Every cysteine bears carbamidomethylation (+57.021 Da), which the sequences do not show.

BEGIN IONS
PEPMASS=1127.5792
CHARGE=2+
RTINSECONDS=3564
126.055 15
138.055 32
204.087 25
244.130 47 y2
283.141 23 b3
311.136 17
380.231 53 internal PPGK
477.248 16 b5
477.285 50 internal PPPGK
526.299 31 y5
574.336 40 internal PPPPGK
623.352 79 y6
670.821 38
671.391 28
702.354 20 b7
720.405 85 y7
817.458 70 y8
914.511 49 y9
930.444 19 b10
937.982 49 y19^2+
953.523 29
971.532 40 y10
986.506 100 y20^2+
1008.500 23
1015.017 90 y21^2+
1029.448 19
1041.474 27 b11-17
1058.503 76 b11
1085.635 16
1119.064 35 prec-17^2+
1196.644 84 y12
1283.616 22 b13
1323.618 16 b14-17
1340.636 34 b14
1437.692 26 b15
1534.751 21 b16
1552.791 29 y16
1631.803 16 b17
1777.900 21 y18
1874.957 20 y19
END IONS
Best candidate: PQGPPPQGGNQPQGPPPPPGKPQ
Confidence: firm
Mods: none; Theoretical neutral mass: 2253.1291 Da; Intensity explained: 84%; Precursor neutral mass: 2253.144 Da; Stretches of unproven order: P1-Q2, P6-Q7, G8-N10, P12-Q13, P19-K21, P22-Q23

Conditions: Sample organism: Homo sapiens. Sample conditions: material: stimulated saliva; extract: LysC and trypsin digest; method: nano-LC C18 reversed phase, Q Exactive HF, top12 DDA HCD. Peptides were fragmented with HCD.